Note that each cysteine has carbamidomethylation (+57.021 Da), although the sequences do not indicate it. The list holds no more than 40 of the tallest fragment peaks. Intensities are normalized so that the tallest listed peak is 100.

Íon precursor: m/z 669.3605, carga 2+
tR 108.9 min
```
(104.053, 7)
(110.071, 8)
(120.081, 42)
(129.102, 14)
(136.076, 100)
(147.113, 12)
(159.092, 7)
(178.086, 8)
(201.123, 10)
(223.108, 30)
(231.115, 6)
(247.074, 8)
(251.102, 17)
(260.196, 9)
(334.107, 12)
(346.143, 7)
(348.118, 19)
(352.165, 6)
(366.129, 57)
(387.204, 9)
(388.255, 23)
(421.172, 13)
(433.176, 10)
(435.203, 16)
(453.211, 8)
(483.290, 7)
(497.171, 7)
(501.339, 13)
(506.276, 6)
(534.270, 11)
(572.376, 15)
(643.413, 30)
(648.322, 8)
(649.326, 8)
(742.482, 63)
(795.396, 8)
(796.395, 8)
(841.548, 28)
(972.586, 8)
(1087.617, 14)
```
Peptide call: YSDMVVAAIGALK (0.99)
Formula: C60H100N14O18S
Matched intensity: 74%
Order not fixed by the main ion series: Y1-S2, G10-A11
Annotation:
```
(104.053, 7) = imm(M)
(110.071, 8) = unknown
(120.081, 42) = unknown
(129.102, 14) = y1-H2O
(136.076, 100) = imm(Y)
(147.113, 12) = y1
(159.092, 7) = unknown
(178.086, 8) = unknown
(201.123, 10) = unknown
(223.108, 30) = a2
(231.115, 6) = int MV
(247.074, 8) = int DM
(251.102, 17) = b2
(260.196, 9) = y2
(334.107, 12) = int SDM
(346.143, 7) = int DMV
(348.118, 19) = b3-H2O
(352.165, 6) = unknown
(366.129, 57) = b3
(387.204, 9) = unknown
(388.255, 23) = y4
(421.172, 13) = unknown
(433.176, 10) = int SDMV
(435.203, 16) = unknown
(453.211, 8) = unknown
(483.290, 7) = unknown
(497.171, 7) = b4
(501.339, 13) = y5
(506.276, 6) = unknown
(534.270, 11) = unknown
(572.376, 15) = y6
(643.413, 30) = y7
(648.322, 8) = unknown
(649.326, 8) = unknown
(742.482, 63) = y8
(795.396, 8) = unknown
(796.395, 8) = unknown
(841.548, 28) = y9
(972.586, 8) = y10
(1087.617, 14) = y11
```

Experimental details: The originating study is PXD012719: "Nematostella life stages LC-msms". The sample was prepared from Nematostella vectensis. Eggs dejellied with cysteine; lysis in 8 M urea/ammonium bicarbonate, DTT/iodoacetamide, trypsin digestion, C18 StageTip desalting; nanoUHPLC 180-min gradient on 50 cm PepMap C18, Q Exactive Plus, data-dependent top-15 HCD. The digesting enzyme was trypsin. The fragmentation method was HCD.